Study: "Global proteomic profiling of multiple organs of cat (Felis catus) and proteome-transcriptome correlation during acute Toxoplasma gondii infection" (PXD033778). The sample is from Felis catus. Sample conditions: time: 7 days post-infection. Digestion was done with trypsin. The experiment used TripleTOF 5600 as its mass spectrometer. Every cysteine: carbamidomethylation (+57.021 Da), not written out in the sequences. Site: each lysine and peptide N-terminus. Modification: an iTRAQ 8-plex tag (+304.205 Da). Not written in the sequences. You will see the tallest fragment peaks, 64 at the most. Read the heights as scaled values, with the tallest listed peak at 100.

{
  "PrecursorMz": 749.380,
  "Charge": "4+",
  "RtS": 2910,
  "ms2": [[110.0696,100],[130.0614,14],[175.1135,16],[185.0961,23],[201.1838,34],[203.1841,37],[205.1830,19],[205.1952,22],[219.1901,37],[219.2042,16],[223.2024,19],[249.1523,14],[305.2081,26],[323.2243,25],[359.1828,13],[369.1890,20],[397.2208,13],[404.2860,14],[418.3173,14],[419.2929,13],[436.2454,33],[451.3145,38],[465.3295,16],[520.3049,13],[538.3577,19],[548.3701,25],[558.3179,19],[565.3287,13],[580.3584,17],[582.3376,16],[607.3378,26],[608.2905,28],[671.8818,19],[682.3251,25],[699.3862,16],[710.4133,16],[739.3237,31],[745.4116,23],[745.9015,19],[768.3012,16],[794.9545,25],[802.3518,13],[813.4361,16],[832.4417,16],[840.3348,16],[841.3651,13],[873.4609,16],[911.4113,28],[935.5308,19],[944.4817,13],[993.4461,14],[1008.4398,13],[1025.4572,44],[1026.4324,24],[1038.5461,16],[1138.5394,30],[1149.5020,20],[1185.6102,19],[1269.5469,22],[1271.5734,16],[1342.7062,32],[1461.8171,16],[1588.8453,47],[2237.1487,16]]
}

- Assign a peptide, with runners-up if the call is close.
  MMDKVEFVHMLNATMCATTR, 0.99

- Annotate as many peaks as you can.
  110.0696 -> immonium H; 436.2454 -> b1; 607.3378 -> b5(2+); 608.2905 -> y5; 671.8818 -> b6(2+); 682.3251 -> b3; 739.3237 -> y6; 745.4116 -> b7(2+); 911.4113 -> y8; 1008.4398 -> y9-17; 1025.4572 -> y9; 1138.5394 -> y10; 1185.6102 -> b15-17(2+); 1342.7062 -> b6; 1588.8453 -> b8